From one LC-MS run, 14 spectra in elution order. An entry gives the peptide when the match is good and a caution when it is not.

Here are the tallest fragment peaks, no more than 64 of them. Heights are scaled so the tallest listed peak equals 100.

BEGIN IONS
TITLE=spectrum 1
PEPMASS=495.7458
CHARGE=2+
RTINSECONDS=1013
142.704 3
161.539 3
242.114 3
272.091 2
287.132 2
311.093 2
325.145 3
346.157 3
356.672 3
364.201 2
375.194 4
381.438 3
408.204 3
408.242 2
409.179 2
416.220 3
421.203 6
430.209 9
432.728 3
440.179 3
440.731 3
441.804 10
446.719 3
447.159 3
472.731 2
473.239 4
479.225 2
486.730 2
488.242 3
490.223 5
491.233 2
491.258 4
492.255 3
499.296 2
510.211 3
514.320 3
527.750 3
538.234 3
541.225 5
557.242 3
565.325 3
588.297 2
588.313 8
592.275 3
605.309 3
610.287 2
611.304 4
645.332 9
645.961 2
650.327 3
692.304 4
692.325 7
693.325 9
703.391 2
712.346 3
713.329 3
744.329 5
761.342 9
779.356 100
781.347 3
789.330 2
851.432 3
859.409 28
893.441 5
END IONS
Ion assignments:
mz,ion
375.194,y5
588.313,y8
645.332,y9
287.132,b4
Best match: ASGAGGVGGGGGGK as its M+2 isotope
Estimated probability: 60%
Not ruled out: something unlisted (40%)

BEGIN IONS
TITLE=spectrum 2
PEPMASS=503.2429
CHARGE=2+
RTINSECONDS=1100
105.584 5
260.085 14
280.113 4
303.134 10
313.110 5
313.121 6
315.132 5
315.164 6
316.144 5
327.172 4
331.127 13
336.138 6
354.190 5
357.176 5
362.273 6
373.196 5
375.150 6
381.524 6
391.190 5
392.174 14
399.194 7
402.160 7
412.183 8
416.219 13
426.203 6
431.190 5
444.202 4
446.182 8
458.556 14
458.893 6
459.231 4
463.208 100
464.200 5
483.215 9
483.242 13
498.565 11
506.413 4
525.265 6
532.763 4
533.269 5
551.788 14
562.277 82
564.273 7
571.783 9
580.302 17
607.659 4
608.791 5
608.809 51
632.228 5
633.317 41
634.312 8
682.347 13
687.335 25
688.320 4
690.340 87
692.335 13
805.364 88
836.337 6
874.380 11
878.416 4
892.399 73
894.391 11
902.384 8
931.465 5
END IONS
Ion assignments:
mz,ion
392.174,y3
463.208,y4
562.277,y5
633.317,y6
690.340,y7
805.364,y8
892.399,y9
444.202,b5
375.150,y3-NH3
446.182,y4-NH3
874.380,y9-H2O
426.203,b5-H2O
525.265,b6-H2O
416.219,a5
331.127,int(SDGA)
Best match: LSDGAVAGC(+57.02)R
Estimated probability: 99%
Molecular formula: C39H68N14O15S
Precursor mass error: +0.3 ppm
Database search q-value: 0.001
Peptide ends: one end was not made by the enzyme

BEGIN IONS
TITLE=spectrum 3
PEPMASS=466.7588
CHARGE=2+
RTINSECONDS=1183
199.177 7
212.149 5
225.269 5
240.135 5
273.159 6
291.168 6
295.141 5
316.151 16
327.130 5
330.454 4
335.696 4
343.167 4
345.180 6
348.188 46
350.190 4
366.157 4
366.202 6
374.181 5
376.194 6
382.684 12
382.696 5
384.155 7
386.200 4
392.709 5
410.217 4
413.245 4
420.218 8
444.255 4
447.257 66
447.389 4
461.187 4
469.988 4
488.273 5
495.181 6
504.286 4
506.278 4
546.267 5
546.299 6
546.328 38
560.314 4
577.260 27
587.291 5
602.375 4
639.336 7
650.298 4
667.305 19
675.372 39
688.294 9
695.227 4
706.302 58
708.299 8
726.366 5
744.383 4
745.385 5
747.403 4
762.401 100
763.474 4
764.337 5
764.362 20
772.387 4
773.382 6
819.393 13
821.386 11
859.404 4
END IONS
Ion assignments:
mz,ion
291.168,y3
348.188,y4
447.257,y5
546.328,y6
675.372,y7
762.401,y8
273.159,y3-H2O
744.383,y8-H2O
745.385,y8-NH3
240.135,b2-H2O
316.151,int(SEV)
Best match: (+57.02)-LSEVVGSGK
Estimated probability: 75%
Not ruled out: something unlisted (25%)

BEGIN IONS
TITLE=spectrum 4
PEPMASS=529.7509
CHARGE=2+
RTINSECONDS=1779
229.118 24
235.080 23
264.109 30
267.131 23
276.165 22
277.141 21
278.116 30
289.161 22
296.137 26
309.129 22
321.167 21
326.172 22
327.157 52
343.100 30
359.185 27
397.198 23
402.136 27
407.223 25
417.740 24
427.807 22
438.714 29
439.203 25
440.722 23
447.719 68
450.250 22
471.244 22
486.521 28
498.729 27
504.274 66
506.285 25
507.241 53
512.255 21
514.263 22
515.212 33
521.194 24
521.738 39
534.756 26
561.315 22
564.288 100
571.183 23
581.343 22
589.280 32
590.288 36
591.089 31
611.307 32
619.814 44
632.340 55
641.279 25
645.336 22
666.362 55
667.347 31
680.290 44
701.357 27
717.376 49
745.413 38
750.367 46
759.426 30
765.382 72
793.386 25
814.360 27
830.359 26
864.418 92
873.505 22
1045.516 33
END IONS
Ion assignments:
mz,ion
564.288,y5
750.367,y6
864.418,y7
309.129,b2
680.290,b5
Best match: H(+57.02)NWGQGFR
Estimated probability: 20%
Not ruled out: (+57.02)-HNWGQGFR (15%); something unlisted (65%)
Same sequence; the site is what is uncertain.

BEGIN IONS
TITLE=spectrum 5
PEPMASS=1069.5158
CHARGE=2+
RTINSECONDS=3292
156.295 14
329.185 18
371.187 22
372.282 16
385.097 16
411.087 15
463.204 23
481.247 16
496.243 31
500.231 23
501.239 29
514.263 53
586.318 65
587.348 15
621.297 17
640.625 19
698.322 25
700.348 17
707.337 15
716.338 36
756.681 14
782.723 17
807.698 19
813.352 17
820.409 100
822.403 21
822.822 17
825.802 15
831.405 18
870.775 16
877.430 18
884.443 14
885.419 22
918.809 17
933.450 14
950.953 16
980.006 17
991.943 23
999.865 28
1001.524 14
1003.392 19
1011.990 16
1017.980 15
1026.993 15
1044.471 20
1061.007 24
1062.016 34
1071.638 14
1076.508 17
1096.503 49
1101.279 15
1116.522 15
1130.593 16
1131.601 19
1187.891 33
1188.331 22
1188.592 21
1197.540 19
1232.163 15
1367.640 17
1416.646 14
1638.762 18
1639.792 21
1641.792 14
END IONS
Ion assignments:
mz,ion
586.318,y5
1130.593,y10
884.443,y17^2
371.187,b3
500.231,b4
822.403,b8
1061.007,prec-NH3^2
1131.601,y10 13C
Best match: (+57.02)-ALEEPGPAADPTAFQGPWAR
Estimated probability: 20%
Not ruled out: HPGPGSFGRGGSLGLGGGGGM(+15.99)GPR (10%); something unlisted (70%)
The fragments do not clearly separate these candidates.

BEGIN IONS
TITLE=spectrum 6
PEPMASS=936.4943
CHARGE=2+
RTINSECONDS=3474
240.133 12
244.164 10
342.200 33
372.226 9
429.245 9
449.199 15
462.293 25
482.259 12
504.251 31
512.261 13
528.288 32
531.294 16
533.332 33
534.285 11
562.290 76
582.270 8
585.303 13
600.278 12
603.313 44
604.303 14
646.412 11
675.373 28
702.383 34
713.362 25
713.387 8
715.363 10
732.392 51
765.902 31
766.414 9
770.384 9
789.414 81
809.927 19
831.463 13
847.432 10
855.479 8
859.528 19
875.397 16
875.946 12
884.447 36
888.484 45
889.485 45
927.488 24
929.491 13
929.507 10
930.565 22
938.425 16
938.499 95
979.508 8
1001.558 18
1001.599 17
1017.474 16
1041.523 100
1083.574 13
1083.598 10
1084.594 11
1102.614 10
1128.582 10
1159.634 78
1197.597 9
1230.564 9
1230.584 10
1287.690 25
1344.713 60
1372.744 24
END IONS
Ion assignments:
mz,ion
847.432,y8
1041.523,y10
1197.597,y12
449.199,b3
562.290,b4
675.373,b5
732.392,b6
831.463,b7
512.261,y10-H2O^2
927.488,prec-H2O^2
Best match: (+57.02)-LYDILGVPPGASENELK
Estimated probability: 40%
Not ruled out: something unlisted (60%)

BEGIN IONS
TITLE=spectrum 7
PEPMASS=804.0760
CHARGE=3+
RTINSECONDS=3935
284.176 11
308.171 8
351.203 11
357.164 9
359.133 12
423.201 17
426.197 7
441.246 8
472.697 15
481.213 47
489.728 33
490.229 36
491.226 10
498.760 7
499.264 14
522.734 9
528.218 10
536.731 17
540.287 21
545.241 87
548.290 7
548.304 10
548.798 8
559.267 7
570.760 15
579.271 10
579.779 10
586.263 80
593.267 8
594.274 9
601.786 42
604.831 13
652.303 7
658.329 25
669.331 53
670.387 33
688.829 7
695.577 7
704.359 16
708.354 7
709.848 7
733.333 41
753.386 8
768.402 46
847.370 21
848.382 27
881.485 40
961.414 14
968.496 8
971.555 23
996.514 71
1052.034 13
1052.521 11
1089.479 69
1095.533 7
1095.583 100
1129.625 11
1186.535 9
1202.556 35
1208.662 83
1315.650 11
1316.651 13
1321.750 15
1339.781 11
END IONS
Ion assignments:
mz,ion
284.176,y2
540.287,y4
669.331,y5
768.402,y6
881.485,y7
441.246,y7^2
996.514,y8
498.760,y8^2
1095.583,y9
548.290,y9^2
1208.662,y10
604.831,y10^2
1321.750,y11
1052.034,y17^2
308.171,b2
423.201,b3
586.263,b4
733.333,b5
847.370,b6
961.414,b7
481.213,b7^2
1089.479,b8
545.241,b8^2
1202.556,b9
601.786,b9^2
1315.650,b10
658.329,b10^2
652.303,y5-NH3
472.697,b7-NH3^2
536.731,b8-NH3^2
593.267,b9-NH3^2
1316.651,b10 13C
Best match: H(+57.02)IDYFNNQIIVDLVEQQHK
Estimated probability: 55%
Not ruled out: (+57.02)-HIDYFNNQIIVDLVEQQHK (10%); something unlisted (35%)
Same sequence; the site is what is uncertain.

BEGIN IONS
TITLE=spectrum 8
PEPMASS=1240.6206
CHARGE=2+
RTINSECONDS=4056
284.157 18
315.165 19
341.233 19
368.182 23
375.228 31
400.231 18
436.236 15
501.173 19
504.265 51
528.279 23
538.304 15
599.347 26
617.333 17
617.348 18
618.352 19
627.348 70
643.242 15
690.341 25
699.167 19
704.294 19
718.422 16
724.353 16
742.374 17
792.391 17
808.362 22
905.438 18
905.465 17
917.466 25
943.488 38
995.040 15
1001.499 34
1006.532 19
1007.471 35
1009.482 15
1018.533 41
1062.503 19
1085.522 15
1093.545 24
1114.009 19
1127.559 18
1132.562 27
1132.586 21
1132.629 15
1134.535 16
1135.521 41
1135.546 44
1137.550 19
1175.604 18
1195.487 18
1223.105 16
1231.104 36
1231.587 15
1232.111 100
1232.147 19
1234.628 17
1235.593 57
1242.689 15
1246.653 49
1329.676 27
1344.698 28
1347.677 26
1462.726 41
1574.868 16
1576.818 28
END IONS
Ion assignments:
mz,ion
375.228,y3
504.265,y4
617.348,y5
1007.471,y8
1135.521,y9
1347.677,y11
1462.726,y12
627.348,b7
742.374,b8
905.438,b9
1018.533,b10
1246.653,b12
599.347,y5-H2O
1329.676,y11-H2O
538.304,b6-H2O
724.353,b8-H2O
1001.499,b10-NH3
1231.587,prec-H2O^2
1232.111,prec-NH3^2
Best match: AGVLSQADYLN(+0.98)LVQC(+57.02)ETLEDLK
Estimated probability: 70%
Not ruled out: AGVLSQADYLNLVQ(+0.98)C(+57.02)ETLEDLK (15%); AGVLSQADYLNLVQC(+57.02)ETLEDLK as its M+1 isotope (5%)

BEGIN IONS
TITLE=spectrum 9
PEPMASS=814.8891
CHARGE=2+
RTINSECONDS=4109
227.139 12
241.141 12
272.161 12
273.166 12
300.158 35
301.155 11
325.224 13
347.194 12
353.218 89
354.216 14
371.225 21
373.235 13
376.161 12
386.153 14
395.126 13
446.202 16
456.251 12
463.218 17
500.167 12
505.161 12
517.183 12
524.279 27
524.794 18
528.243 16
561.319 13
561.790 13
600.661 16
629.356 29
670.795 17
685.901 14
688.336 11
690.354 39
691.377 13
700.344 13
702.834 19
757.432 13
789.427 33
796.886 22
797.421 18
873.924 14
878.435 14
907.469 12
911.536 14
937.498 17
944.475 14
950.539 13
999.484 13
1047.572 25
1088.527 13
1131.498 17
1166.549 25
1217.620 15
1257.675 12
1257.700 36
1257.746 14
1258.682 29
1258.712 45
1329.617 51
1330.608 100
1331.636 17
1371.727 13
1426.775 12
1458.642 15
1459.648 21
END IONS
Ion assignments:
mz,ion
561.319,y4
690.354,y5
789.427,y6
1166.549,y9
1329.617,y10
1458.642,y11
300.158,b2
463.218,b3
272.161,a2
1459.648,y11 13C
Best match: (+57.02)-IEYDDFVEC(+57.02)LLR
Estimated probability: 85%
Not ruled out: something unlisted (15%)
Molecular formula: C72H109N17O24S
Precursor mass error: +5.2 ppm
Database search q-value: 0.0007

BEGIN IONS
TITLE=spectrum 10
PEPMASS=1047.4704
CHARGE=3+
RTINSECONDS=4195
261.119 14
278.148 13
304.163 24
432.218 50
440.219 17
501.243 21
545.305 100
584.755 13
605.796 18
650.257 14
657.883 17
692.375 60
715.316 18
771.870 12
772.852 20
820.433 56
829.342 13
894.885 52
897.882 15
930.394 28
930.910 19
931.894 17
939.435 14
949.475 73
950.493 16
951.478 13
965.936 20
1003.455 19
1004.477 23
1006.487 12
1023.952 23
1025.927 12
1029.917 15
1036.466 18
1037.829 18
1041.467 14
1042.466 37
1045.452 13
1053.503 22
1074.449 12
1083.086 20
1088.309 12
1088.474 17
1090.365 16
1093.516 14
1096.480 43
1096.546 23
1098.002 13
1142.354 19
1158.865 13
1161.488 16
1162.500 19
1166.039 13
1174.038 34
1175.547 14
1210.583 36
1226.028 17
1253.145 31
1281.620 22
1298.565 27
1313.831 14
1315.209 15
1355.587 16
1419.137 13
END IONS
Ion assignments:
mz,ion
304.163,y2
432.218,y3
545.305,y4
692.375,y5
820.433,y6
949.475,y7
1096.546,y8
1210.583,y9
605.796,y9^2
1281.620,y10
715.316,b12^2
894.885,b15^2
930.394,b16^2
1096.480,b19^2
1298.565,b22^2
1419.137,b24^2
278.148,a2
1041.467,prec-H2O^3
Best match: (+57.02)-FTLDC(+57.02)THPVEDGIMDAANFEQFLQER
Estimated probability: 25%
Not ruled out: FTLDC(+57.02)TH(+57.02)PVEDGIMDAANFEQFLQER (5%); something unlisted (70%)
Same sequence; the site is what is uncertain.

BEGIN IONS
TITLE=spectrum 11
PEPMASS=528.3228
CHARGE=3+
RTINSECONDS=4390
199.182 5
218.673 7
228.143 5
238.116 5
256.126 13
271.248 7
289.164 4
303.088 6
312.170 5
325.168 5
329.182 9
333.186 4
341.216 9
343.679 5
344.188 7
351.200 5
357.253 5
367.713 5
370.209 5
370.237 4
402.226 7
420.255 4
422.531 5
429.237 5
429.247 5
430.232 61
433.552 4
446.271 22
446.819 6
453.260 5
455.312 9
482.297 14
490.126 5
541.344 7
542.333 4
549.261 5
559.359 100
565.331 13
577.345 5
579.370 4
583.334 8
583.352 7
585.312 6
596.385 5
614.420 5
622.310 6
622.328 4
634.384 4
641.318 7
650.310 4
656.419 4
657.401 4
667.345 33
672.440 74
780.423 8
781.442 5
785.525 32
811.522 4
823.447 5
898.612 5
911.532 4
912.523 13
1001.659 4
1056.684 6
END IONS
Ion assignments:
mz,ion
333.186,y3
446.271,y4
559.359,y5
672.440,y6
785.525,y7
898.612,y8
1056.684,y10
329.182,b3
430.232,b4
911.532,b9
429.247,y4-NH3
541.344,y5-H2O
542.333,y5-NH3
667.345,b7-H2O
780.423,b8-H2O
482.297,int(PGTIL)
Best match: (+57.02)-ASITPGTILIILTGR
Estimated probability: 70%
Not ruled out: something unlisted (30%)

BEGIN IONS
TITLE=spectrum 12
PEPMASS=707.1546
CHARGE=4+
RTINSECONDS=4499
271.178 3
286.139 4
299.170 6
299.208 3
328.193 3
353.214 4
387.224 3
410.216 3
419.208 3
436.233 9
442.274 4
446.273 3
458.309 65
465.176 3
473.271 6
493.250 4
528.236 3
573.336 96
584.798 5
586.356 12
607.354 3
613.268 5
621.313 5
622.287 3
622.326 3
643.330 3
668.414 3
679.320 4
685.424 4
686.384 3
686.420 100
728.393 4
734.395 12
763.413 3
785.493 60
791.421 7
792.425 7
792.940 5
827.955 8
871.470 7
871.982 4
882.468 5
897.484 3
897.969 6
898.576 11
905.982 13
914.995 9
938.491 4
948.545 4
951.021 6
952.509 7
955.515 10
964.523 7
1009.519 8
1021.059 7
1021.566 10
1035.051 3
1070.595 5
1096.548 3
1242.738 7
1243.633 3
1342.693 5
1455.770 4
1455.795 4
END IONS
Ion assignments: -
Best match: no confident match

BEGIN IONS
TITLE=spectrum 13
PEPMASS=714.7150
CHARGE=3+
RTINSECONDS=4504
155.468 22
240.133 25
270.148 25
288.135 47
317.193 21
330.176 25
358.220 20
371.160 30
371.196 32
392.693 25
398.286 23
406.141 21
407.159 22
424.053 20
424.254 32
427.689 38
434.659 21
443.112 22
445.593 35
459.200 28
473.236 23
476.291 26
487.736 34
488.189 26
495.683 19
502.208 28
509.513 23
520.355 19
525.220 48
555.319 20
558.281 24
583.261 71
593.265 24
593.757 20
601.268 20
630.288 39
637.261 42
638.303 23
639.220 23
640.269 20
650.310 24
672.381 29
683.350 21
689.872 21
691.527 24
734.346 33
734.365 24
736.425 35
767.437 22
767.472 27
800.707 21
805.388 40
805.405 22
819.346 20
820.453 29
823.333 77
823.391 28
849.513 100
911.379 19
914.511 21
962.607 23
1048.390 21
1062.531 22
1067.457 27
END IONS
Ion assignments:
mz,ion
520.355,y4
736.425,y6
849.513,y7
962.607,y8
637.261,b5
823.333,b6
1067.457,b8
525.220,b8-H2O^2
638.303,b10-H2O^2
Best match: (+57.02)-HPESEWPFLIITDLFLK
Estimated probability: 35%
Not ruled out: something unlisted (65%)

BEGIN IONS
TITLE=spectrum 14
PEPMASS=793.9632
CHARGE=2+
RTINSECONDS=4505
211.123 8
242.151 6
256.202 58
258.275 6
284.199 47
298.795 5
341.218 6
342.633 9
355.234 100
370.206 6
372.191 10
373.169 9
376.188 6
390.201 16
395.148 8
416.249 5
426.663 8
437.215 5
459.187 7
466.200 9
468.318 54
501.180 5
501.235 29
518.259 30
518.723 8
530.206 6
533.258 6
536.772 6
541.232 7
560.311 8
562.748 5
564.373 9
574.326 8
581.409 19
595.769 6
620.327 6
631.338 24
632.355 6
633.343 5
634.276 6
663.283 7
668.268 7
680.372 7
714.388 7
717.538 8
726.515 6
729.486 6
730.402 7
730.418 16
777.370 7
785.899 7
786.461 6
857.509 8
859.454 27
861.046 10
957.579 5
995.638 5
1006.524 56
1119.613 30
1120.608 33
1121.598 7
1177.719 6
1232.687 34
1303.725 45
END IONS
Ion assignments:
mz,ion
390.201,y3
518.259,y4
631.338,y5
730.402,y6
859.454,y7
1006.524,y8
1119.613,y9
560.311,y9^2
1232.687,y10
1303.725,y11
284.199,b2
355.234,b3
468.318,b4
581.409,b5
857.509,b7
372.191,y3-H2O
373.169,y3-NH3
501.235,y4-NH3
256.202,a2
242.151,int(LQ)
341.218,int(VLQ)
370.206,int(LQQ)
376.188,int(FEV)
1120.608,y9 13C
Best match: (+57.02)-LLALLFEVLQQDK
Estimated probability: 70%
Not ruled out: something unlisted (30%)

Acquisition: Source species: Homo sapiens. Sample conditions: strain: FreeStyle 293-F; material: cells; treatment: glucagon (1-29); dose: 1 µM; time: 10 min. Peptides were produced with trypsin as the protease.